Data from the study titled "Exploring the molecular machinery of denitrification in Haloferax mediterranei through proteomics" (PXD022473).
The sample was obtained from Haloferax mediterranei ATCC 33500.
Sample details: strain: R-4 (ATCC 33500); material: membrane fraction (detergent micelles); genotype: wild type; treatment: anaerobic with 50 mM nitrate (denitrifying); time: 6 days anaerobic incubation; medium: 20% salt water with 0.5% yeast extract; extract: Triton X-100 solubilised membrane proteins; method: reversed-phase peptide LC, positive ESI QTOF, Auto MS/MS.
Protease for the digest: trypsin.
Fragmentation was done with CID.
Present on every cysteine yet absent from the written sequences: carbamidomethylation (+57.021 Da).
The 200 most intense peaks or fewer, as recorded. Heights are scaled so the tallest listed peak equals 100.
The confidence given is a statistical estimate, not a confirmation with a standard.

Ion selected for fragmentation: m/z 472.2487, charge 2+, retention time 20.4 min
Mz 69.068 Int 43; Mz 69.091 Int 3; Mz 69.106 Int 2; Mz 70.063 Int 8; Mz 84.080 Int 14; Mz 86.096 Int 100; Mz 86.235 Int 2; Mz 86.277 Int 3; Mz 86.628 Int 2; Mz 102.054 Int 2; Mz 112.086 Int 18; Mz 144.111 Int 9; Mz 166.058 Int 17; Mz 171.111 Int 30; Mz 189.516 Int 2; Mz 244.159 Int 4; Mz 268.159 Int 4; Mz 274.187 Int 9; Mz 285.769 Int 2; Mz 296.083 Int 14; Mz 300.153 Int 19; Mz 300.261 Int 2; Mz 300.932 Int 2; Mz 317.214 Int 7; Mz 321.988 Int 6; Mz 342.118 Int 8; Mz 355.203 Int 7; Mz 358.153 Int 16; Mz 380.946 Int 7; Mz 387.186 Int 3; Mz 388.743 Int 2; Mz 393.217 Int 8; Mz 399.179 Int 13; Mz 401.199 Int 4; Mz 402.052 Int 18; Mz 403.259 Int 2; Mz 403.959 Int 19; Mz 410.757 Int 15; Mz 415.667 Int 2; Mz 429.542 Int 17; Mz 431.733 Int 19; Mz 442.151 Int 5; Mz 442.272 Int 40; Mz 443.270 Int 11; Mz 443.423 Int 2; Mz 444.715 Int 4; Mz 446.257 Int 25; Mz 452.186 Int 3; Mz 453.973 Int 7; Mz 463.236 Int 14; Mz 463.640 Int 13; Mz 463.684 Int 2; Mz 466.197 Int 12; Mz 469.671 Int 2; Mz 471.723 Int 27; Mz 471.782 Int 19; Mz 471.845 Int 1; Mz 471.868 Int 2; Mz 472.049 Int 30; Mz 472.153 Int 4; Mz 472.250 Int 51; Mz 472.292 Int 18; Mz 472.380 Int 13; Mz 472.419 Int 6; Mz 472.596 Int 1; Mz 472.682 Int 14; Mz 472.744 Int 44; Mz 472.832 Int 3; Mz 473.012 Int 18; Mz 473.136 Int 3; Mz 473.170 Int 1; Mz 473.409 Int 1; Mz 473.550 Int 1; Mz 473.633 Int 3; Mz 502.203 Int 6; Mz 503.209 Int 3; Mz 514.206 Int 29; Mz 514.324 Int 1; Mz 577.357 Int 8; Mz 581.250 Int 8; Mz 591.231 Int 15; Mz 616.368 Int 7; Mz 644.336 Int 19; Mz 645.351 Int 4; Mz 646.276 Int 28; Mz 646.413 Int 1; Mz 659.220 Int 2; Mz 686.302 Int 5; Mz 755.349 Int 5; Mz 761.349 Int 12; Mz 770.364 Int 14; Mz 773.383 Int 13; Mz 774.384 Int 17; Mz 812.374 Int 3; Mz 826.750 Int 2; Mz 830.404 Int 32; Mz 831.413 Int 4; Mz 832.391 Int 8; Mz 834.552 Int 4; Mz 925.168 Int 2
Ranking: {"IGESDPAVR": "almost certain, 99%"}
PTMs: none; Elemental formula: C39H66N12O15; Precursor mass error: +6.1 ppm; Bond coverage: 6 of 8; Protein: DUF4268 domain-containing protein (HFX_0897, I3R308); Species: Haloferax mediterranei; Observed mass: 942.483 Da
Assigned peaks: 70.063 P immonium; 86.096 L/I immonium; 102.054 E immonium; 112.086 R-NH3 immonium; 171.111 b2; 274.187 y2; 300.153 b3; 387.186 b4; 442.272 y4; 463.236 precursor-H2O++; 581.250 b6-H2O; 644.336 y6; 773.383 y7; 812.374 y8-H2O; 830.404 y8; 831.413 y8 13C